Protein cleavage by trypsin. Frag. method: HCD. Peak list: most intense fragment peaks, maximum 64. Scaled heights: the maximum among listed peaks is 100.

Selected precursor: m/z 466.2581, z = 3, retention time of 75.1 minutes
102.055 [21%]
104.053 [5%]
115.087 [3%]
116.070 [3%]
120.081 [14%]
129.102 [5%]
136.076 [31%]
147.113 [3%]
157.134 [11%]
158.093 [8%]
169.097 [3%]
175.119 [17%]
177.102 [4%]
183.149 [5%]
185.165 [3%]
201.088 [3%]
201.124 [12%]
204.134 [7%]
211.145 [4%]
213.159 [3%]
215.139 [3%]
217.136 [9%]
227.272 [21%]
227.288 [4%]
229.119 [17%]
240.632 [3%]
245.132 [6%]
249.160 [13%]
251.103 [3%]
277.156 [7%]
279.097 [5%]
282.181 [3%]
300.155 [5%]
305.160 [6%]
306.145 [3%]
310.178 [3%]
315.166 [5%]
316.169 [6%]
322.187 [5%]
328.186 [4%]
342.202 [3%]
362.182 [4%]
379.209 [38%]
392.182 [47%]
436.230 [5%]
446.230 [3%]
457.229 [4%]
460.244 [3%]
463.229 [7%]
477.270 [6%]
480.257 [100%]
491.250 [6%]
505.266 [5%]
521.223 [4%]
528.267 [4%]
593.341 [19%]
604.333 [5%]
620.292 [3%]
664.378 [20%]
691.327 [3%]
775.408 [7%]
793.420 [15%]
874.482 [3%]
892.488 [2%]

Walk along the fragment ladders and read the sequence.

Charge 3+ and m/z 466.2581 put the neutral mass of the precursor at 1395.752 Da.

y series read C-terminus first; origin at water plus a proton (19.018):
y1 175.119: +156.101 = R
y2 322.187: +147.068 = F
y3 379.209: +57.022 = G
y4 480.257: +101.048 = T
y5 593.341: +113.084 = L/I
y6 664.378: +71.037 = A
y7 793.420: +129.042 = E
y8 892.488: +99.068 = V
Remaining mass between the last y ion and MH+: 504.27 = an open gap

From the N-terminus, the b series, with one proton (1.007) as its origin:
b2 277.156: +276.149 = a mass that would fit L/I + Y
b3 392.182: +115.026 = D
b4 505.266: +113.084 = L/I
b5 604.333: +99.067 = V

Sequence with mass gaps: {276.149}DLVEALTGFR. L = Leu or Ile.

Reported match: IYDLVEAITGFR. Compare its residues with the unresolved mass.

276.149 Da is IY, whose residues add up to 276.147.
Peptide mass: 1395.740 Da (calculated).

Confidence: highly likely
Assigned peaks:
- imm(E), 102.055
- imm(F), 120.081
- imm(Y), 136.076
- y1-17, 158.093
- y1, 175.119
- internal LV-28, 185.165
- internal EA, 201.088
- internal DL-28, 201.124
- internal LV, 213.159
- internal IT, 215.139
- internal DL, 229.119
- y4^2+, 240.632
- a2, 249.160
- internal YD-28, 251.103
- b2, 277.156
- internal YD, 279.097
- internal VEA, 300.155
- y2-17, 305.160
- internal TGF, 306.145
- y2, 322.187
- internal DLV, 328.186
- internal LVE, 342.202
- y3-17, 362.182
- y3, 379.209
- b3, 392.182
- internal DLVE, 457.229
- y4-17, 463.229
- a4, 477.270
- y4, 480.257
- internal YDLV, 491.250
- b4, 505.266
- y5, 593.341
- b5, 604.333
- y6, 664.378
- y7-18, 775.408
- y7, 793.420
- y8-18, 874.482
- y8, 892.488